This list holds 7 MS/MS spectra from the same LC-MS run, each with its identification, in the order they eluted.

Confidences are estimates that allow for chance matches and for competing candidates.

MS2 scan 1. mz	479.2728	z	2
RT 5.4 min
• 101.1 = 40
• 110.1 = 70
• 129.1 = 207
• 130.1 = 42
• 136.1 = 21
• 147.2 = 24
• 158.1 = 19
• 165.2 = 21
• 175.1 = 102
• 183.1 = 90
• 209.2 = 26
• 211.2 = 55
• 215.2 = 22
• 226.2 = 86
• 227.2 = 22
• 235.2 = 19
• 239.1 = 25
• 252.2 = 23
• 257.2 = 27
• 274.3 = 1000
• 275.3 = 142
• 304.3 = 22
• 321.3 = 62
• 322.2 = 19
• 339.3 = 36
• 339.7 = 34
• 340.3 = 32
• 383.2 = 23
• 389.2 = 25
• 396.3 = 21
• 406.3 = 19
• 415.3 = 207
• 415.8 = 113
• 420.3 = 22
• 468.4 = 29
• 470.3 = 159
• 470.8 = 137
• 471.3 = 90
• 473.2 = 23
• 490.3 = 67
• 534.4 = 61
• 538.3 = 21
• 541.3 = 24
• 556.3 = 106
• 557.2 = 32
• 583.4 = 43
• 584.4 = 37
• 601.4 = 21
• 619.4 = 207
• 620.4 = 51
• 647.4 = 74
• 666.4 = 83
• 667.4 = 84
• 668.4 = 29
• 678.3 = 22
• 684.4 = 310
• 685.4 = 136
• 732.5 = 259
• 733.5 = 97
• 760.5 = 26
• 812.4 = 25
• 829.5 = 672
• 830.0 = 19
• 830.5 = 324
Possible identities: {"KPLETDVR": 0.99}
Molecular formula: C41H72N12O14; Share of listed intensity explained: 65%; Bonds covered: 7 of 7; Residues the ladder does not order: none
Fragment assignments: y1 175.1, y2 274.3, y3 389.2, y4 490.3, y5 619.4, y6 732.5, y7 829.5, y7(2+) 415.3, b2 226.2, b3 339.3, b4 468.4, b6 684.4, y1-NH3 158.1, y2-NH3 257.2, y4-NH3 473.2, y5-H2O 601.4, y7-NH3 812.4, b2-NH3 209.2, b3-H2O 321.3, b6-H2O 666.4, b6-NH3 667.4, a1 101.1, precursor-H2O(2+) 470.3, y5 13C 620.4, b6-NH3 13C 668.4, b6 13C 685.4, y6 13C 733.5

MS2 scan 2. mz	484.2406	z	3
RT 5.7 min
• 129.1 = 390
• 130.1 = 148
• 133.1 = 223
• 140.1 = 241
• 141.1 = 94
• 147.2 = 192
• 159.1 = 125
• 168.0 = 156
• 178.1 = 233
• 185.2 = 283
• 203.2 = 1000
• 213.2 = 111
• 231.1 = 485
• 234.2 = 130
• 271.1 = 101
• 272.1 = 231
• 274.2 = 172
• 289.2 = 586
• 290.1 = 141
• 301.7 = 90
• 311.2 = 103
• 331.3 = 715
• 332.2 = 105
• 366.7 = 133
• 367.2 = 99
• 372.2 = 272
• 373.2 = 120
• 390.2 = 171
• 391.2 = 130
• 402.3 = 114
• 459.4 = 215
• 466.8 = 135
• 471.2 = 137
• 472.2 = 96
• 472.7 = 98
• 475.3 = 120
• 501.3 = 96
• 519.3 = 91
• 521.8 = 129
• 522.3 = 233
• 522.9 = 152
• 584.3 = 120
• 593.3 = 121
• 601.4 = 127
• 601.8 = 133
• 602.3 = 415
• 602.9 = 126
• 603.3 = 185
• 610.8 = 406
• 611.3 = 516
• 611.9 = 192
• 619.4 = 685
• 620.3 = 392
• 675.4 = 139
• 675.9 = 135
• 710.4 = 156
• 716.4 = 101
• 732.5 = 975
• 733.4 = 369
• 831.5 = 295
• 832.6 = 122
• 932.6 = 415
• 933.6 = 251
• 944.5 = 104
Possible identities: {"TEC(cam)QTVIC(cam)KPSK": 0.99}
Molecular formula: C59H103N17O21S2; Share of listed intensity explained: 49%; Bonds covered: 10 of 11; Residues the ladder does not order: C3-Q4
Fragment assignments: y1 147.2, y2 234.2, y3 331.3, y4 459.4, y5 619.4, y6 732.5, y6(2+) 366.7, y7 831.5, y8 932.6, y8(2+) 466.8, y10(2+) 610.8, y11(2+) 675.4, b2 231.1, b4 519.3, y1-H2O 129.1, y5-H2O 601.4, b2-H2O 213.2, a2 203.2, y6 13C 733.4, y7 13C 832.6, y8 13C 933.6

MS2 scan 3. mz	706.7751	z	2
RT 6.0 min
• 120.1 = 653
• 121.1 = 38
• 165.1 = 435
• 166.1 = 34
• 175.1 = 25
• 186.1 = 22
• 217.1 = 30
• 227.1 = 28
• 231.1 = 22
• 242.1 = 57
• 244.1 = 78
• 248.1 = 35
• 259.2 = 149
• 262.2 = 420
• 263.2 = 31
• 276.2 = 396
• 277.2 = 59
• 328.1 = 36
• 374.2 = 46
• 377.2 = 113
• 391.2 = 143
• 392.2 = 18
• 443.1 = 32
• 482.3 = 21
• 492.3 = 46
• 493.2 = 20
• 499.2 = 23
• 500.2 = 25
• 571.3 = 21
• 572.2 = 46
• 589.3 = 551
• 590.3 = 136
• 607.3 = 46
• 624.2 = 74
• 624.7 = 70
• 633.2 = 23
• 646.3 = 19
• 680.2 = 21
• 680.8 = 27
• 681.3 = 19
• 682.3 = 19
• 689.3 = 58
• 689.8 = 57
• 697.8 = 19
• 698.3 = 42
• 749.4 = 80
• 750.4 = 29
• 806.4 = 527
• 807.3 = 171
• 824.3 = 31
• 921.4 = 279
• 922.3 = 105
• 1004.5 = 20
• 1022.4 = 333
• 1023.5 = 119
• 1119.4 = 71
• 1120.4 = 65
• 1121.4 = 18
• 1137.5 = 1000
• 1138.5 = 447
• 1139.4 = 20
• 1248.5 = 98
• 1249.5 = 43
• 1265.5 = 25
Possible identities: {"FQDTDGC(cam)PDDSR": 0.99}
Molecular formula: C55H81N17O25S; Share of listed intensity explained: 67%; Bonds covered: 9 of 11; Residues the ladder does not order: T4-D5, P8-D9
Fragment assignments: y1 175.1, y2 262.2, y3 377.2, y5 589.3, y6 749.4, y7 806.4, y9 1022.4, y10 1137.5, y11 1265.5, y11(2+) 633.2, b2 276.2, b3 391.2, b5 607.3, b7 824.3, y2-H2O 244.1, y5-H2O 571.3, y5-NH3 572.2, y9-H2O 1004.5, y10-H2O 1119.4, y11-NH3 1248.5, b2-NH3 259.2, b3-NH3 374.2, b6-H2O 646.3, a2 248.1, y8 or b8 921.4, b3 13C 392.2, y6 13C 750.4, y9 13C 1023.5, y10 13C 1138.5, y11-NH3 13C 1249.5

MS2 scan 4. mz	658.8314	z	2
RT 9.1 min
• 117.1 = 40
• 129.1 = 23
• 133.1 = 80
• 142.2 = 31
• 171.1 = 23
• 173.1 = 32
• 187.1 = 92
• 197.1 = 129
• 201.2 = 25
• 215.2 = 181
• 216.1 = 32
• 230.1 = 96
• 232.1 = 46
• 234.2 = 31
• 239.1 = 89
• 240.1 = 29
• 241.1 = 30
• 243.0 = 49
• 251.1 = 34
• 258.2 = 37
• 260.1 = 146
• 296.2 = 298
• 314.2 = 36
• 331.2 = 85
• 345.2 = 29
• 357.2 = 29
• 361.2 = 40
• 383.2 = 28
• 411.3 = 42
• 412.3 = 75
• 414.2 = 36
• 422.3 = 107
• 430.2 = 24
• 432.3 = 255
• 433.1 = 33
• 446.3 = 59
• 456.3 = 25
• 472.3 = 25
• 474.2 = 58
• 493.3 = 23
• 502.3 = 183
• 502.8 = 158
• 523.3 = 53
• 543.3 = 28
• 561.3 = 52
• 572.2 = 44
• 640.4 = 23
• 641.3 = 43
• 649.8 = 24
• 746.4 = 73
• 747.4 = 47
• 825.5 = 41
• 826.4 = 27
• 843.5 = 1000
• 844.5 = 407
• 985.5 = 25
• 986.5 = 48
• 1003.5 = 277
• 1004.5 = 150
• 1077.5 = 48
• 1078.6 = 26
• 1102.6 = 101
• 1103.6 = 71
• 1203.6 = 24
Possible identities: {"LTVC(cam)PGQEPTSK": 0.99}
Molecular formula: C55H93N15O20S; Share of listed intensity explained: 70%; Bonds covered: 9 of 11; Residues the ladder does not order: P9-T10, S11-K12
Fragment assignments: y2 234.2, y4 432.3, y5 561.3, y6(2+) 345.2, y7 746.4, y8 843.5, y8(2+) 422.3, y9 1003.5, y9(2+) 502.3, y10 1102.6, y11 1203.6, b2 215.2, b3 314.2, b4 474.2, y1-H2O 129.1, y4-H2O 414.2, y8-H2O 825.5, y9-H2O 985.5, y9-NH3 986.5, b2-H2O 197.1, b3-H2O 296.2, b4-H2O 456.3, a2 187.1, a4 446.3, precursor-H2O(2+) 649.8, y4 13C 433.1, y8 13C 844.5, y9 13C 1004.5, y10 13C 1103.6

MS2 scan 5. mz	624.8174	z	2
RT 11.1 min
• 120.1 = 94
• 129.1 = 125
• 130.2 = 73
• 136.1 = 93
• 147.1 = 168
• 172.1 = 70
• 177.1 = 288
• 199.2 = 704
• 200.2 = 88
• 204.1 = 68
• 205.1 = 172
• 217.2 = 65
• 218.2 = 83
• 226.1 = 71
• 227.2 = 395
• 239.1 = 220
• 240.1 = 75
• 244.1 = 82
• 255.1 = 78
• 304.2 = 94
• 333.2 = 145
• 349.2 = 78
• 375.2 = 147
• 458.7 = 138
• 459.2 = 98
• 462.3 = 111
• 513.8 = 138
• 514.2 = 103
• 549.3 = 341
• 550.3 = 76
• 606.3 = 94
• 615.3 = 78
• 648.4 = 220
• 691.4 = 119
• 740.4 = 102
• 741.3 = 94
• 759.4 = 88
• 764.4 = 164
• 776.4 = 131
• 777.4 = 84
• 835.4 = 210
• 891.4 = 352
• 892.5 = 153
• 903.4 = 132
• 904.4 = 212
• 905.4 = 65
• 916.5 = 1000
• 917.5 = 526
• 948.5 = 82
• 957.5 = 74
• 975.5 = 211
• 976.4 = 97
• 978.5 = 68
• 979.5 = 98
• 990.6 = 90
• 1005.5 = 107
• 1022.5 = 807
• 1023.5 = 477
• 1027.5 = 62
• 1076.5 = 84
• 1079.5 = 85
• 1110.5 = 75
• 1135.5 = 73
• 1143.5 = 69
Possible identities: {"IIMDQVSSGGNK": 0.99}
Molecular formula: C51H89N15O19S; Share of listed intensity explained: 42%; Bonds covered: 9 of 11; Residues the ladder does not order: G9-N11
Fragment assignments: y1 147.1, y4 375.2, y5 462.3, y6 549.3, y7 648.4, y8 776.4, y9 891.4, y10 1022.5, y11 1135.5, b2 227.2, y1-H2O 129.1, y2-NH3 244.1, a2 199.2, y8-NH3 or a7 759.4, y6 13C 550.3, y8 13C 777.4, y9 13C 892.5, y10 13C 1023.5

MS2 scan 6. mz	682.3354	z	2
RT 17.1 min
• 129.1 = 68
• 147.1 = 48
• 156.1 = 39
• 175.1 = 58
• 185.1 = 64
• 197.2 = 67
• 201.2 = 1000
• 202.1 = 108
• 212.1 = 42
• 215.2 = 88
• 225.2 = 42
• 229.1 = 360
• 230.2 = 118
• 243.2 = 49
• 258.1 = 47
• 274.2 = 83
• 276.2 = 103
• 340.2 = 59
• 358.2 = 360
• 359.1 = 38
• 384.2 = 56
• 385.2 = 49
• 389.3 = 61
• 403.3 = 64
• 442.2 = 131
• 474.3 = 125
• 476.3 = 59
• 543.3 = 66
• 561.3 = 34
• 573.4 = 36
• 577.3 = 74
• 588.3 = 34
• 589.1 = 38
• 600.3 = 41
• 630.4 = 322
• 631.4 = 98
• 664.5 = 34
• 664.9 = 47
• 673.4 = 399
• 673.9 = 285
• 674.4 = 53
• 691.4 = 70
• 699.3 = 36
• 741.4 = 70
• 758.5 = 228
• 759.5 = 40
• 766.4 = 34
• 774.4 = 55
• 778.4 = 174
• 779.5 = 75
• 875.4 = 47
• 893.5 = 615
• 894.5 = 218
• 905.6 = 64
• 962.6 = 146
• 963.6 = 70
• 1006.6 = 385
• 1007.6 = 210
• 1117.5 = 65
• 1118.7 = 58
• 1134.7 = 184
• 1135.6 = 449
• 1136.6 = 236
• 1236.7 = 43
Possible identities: {"QTGDGFQGVAEVR": 0.99}
Molecular formula: C57H90N18O21; Share of listed intensity explained: 30%; Bonds covered: 10 of 12; Residues the ladder does not order: Q1-T2, G3-D4
Fragment assignments: y1 175.1, y2 274.2, y3 403.3, y4 474.3, y5 573.4, y6 630.4, y7 758.5, y8 905.6, y9 962.6, y11 1134.7, b2 230.2, y7-NH3 741.4, y11-NH3 1117.5, b2-H2O 212.1, b4-H2O 384.2, b5-NH3 442.2, b6-H2O 588.3, b8-NH3 774.4, precursor-H2O(2+) 673.4, y6 13C 631.4, y7 13C 759.5, y9 13C 963.6, y11-NH3 13C 1118.7

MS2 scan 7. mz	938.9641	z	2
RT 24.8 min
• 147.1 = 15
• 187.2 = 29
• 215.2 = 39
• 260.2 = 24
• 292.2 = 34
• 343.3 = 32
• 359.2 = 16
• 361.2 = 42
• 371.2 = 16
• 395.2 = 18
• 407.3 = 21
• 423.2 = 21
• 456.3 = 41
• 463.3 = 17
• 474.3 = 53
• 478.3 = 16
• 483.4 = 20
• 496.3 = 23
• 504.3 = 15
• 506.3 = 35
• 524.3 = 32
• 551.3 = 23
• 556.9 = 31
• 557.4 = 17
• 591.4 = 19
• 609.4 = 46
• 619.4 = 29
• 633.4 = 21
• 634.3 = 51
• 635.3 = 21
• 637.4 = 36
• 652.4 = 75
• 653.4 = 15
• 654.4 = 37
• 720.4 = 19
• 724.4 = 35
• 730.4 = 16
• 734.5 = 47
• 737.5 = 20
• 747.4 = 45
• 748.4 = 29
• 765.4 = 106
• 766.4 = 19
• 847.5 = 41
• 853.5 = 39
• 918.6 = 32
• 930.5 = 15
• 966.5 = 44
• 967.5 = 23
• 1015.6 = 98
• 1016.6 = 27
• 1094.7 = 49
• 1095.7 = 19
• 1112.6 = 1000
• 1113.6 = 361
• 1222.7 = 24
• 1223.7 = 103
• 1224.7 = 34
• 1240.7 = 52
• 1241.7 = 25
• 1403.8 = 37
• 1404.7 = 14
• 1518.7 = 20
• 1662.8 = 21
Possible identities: {"ITGSDYQPPALTEDEIK": 0.99}
Molecular formula: C82H129N19O31; Share of listed intensity explained: 75%; Bonds covered: 13 of 16; Residues the ladder does not order: I1-T2, G3-S4, D14-E15
Fragment assignments: y1 147.1, y2 260.2, y4 504.3, y5 633.4, y6 734.5, y7 847.5, y8 918.6, y9 1015.6, y10 1112.6, y10(2+) 556.9, y11 1240.7, y12 1403.8, y13 1518.7, y15 1662.8, b2 215.2, b4 359.2, b5 474.3, b6 637.4, b7 765.4, y10-H2O 1094.7, y11-H2O 1222.7, y11-NH3 1223.7, b5-H2O 456.3, b6-H2O 619.4, b7-H2O 747.4, a2 187.2, a6 609.4, b7 13C 766.4, y9 13C 1016.6, y10 13C 1113.6, y11-NH3 13C 1224.7, y11 13C 1241.7, y12 13C 1404.7

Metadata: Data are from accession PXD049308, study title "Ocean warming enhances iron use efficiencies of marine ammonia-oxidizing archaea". The sample analysed here came from Nitrosopumilus maritimus SCM1. The study asks how growth temperature and iron availability interact to shape iron requirements and iron use efficiency in the marine ammonia-oxidizing archaeon Nitrosopumilus maritimus SCM1. Cultures were grown at 23, 27 and 32 °C under low-iron (250 nM) and high-iron (1.25 µM) conditions, and whole-cell proteomes were compared. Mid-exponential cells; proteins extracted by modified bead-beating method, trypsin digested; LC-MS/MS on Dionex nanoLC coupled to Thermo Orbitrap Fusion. Sample conditions: strain: SCM1; material: whole cells; medium: trace metal clean medium with 1 mM ammonia. Protein digestion was performed with trypsin. MS instrument: Orbitrap Fusion. Fragment masses are of low resolution, good to about 0.5 m/z.